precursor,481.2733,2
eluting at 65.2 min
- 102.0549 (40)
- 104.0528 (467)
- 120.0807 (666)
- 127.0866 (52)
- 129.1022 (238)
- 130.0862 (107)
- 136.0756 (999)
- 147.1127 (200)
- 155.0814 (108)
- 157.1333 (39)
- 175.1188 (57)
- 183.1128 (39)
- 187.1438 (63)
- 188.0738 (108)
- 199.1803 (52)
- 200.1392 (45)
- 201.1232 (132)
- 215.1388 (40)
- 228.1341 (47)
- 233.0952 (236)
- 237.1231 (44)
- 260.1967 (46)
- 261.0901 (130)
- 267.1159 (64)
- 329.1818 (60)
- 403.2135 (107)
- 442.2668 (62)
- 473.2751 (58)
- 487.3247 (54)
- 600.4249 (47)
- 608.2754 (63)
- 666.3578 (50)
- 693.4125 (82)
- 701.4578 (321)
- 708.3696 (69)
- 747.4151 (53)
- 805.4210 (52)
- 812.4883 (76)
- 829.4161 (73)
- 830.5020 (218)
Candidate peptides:
1. METLNLIK, probability 0.99
Chemical formula: C42H76N10O13S
Matched intensity: 41%
Bond coverage: 5 of 7
Ion assignments: 147.1127 = y1, 260.1967 = y2, 487.3247 = y4, 701.4578 = y6, 830.5020 = y7, 261.0901 = b2, 129.1022 = y1-H2O, 130.0862 = y1-NH3, 812.4883 = y7-H2O, 233.0952 = a2, 329.1818 = int TLN, 442.2668 = int TLNL, 102.0549 = immonium E, 104.0528 = immonium M

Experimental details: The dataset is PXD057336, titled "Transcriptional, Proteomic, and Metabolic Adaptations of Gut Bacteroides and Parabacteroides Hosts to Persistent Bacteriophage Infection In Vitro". Enzyme used for proteolysis: trypsin. The instrument was Orbitrap Exploris 480, and the fragmentation method was HCD.